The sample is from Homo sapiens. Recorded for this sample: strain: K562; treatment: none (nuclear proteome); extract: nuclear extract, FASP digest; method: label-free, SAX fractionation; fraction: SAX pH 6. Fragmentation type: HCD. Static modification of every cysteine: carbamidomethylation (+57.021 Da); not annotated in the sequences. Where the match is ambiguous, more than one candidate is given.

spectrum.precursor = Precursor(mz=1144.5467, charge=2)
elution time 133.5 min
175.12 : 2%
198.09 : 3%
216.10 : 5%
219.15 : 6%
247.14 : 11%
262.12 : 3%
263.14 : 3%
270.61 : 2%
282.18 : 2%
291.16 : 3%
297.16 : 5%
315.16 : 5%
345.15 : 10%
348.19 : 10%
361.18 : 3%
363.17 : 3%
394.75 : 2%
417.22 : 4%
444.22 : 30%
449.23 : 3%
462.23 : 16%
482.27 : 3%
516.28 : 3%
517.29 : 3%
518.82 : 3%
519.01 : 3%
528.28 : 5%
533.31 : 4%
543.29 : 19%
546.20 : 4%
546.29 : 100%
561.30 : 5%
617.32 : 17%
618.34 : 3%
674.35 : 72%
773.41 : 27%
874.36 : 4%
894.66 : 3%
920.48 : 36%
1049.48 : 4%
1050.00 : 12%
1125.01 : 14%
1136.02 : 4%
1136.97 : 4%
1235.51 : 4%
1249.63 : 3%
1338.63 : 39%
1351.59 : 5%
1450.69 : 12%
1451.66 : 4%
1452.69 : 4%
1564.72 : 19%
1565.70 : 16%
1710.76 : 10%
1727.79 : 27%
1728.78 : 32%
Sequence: VFNTVYNSDDNVFVGAPTGSGK
Confidence: almost certain, 99%
Monoisotopic mass: 2287.0757 Da; Precursor error: +1.4 ppm; Residues the ladder does not order: V1-F2, S8-V12, S20-K22
Annotated peaks:
291.16 y3
348.19 y4
449.23 y5
546.29 y6
617.32 y7
674.35 y8
773.41 y9
920.48 y10
1450.69 y15
1564.72 y16
1727.79 y17
247.14 b2
361.18 b3
462.23 b4
561.30 b5
528.28 y6-H2O
1710.76 y17-NH3
444.22 b4-H2O
543.29 b5-H2O
1351.59 b12-NH3
219.15 a2
1136.02 parent-NH3++
198.09 NT-H2O internal
216.10 NT internal
262.12 FN internal
263.14 VY internal
297.16 NTV-H2O internal
315.16 NTV internal
345.15 FNT-H2O internal
363.17 FNT internal
1728.78 y17 iso1